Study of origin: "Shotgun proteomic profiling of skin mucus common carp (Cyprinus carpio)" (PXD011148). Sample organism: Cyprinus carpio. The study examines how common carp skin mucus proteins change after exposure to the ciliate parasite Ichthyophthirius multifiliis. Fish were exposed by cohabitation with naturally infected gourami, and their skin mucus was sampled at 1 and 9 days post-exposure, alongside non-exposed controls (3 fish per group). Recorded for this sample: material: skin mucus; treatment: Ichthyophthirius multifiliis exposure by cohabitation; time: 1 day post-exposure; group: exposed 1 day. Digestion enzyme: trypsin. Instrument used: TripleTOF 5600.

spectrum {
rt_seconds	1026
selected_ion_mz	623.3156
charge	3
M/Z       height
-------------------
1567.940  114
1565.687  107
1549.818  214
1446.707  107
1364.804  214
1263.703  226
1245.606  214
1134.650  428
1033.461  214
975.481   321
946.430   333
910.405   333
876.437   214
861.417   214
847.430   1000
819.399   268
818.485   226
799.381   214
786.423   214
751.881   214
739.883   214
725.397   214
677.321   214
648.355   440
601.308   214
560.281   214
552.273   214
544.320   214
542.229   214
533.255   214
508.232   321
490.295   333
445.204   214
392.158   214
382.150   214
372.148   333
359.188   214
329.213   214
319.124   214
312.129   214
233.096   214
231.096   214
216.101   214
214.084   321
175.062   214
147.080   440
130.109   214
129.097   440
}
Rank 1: SSGSANTETSKVAGTLETK
Chance of being right: 90%
Next best: n/a
Modified residues: none | Molecular formula: C75H130N22O33 | Calculated monoisotopic mass: 1866.9171 Da | Error: +4.2 ppm | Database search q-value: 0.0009 | Measured neutral mass: 1866.925 Da | Residues the ladder does not order: G3-S4, N6-T7, T9-A13, G14-T15, L16-T18
Fragment ions: 490.295 [y(4)]; 648.355 [y(6)]; 1134.650 [y(11)]; 1263.703 [y(12)]; 739.883 [y(14)^2+]; 1549.818 [y(15)]; 847.430 [y(17)^2+]; 319.124 [b(4)]; 861.417 [b(18)^2+]; 359.188 [y(3)-18]; 214.084 [b(3)-18]; 372.148 [b(5)-18]; 1033.461 [b(11)-17]; 216.101 [int(GSA)]